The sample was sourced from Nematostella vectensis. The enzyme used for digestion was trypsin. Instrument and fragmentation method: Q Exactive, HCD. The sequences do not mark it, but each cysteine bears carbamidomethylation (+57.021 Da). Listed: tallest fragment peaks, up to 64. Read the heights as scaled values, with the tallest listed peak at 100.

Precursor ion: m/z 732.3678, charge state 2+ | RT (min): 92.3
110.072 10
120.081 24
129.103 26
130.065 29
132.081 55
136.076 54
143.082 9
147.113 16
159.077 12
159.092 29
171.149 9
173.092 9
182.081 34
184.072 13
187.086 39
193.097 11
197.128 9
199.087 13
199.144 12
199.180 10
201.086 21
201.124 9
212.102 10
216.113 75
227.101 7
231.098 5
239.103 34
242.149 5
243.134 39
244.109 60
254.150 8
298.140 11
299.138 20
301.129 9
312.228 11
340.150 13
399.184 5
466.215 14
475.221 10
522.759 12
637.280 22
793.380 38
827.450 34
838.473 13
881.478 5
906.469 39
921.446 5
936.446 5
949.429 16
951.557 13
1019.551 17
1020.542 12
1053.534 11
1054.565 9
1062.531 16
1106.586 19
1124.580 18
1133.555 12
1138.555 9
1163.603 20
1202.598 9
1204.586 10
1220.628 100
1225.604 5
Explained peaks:
* 182.08 = y(1) +Y
* 239.10 = y(2) +G
* 340.15 = y(3) +T
* 637.28 = y(6) +PEA
* 793.38 = y(7) +R
* 906.47 = y(8) +L
* 1019.55 = y(9) +L
* 1106.59 = y(10) +S
* 1163.60 = y(11) +G
* 1220.63 = y(12) +G
* 244.11 = b(2) +GW
* 301.13 = b(3) +G
* 827.45 = b(8)
* 1053.53 = b(10) +PE
* 1124.58 = b(11) +A
* 216.11 = a(2)
* 159.08 = internal TG
* 173.09 = internal AT
* 201.09 = internal EA
* 201.12 = internal SL
* 227.10 = internal PE
* 298.14 = internal PEA
* 399.18 = internal PEAT
* 136.08 = imm Y
* 159.09 = imm W
Sequence: GWGGSLLRPEATGY (99%)
Modified residues: none; Precursor mass error: +0.4 ppm; Intensity explained: 56%; Bonds covered: 11 of 13; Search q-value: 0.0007; Neutral mass: 1462.721 Da